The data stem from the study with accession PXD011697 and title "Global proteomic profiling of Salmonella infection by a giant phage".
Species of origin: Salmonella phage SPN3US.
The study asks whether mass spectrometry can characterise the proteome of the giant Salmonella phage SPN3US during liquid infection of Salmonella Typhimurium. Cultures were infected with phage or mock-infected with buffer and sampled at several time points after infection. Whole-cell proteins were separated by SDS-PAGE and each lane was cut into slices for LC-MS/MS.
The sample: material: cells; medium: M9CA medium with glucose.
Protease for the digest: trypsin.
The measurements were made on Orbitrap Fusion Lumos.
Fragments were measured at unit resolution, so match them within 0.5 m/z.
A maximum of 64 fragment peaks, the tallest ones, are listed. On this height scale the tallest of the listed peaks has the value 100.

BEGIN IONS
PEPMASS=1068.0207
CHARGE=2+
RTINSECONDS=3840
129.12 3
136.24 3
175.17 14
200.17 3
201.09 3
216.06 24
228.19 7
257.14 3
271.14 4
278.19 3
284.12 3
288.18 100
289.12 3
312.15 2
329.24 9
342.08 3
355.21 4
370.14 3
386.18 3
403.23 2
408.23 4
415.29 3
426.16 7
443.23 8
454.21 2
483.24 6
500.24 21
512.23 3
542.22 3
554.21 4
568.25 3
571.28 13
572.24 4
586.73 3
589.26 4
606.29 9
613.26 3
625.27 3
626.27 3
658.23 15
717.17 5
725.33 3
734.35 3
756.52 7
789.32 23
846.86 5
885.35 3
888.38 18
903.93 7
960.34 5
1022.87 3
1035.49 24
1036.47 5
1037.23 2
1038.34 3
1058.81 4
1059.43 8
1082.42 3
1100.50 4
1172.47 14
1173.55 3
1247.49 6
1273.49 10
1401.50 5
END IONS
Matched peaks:
175.17,y1
288.18,y2
403.23,y3
500.24,y4
571.28,y5
658.23,y6
789.32,y7
888.38,y8
1035.49,y9
1172.47,y10
586.73,y10²⁺
1273.49,y11
846.86,y14²⁺
903.93,y15²⁺
216.06,b2
329.24,b3
443.23,b4
606.29,b5
734.35,b6
1100.50,b9
1247.49,b10
271.14,y2-NH3
386.18,y3-NH3
483.24,y4-NH3
554.21,y5-NH3
312.15,b3-NH3
426.16,b4-NH3
589.26,b5-NH3
1082.42,b9-H2O
415.29,a4
572.24,y5+i
1036.47,y9+i
1173.55,y10+i
Interpretation: TNLNYQQTHFVMSAPDIR
Assignment confidence: 0.99
Other possibilities: n/a
Modified residues: none
Chemical formula: C93H143N27O29S
Monoisotopic mass: 2134.0266 Da
Precursor error: +0.1 ppm
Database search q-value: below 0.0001
Order taken from the database: T1-N2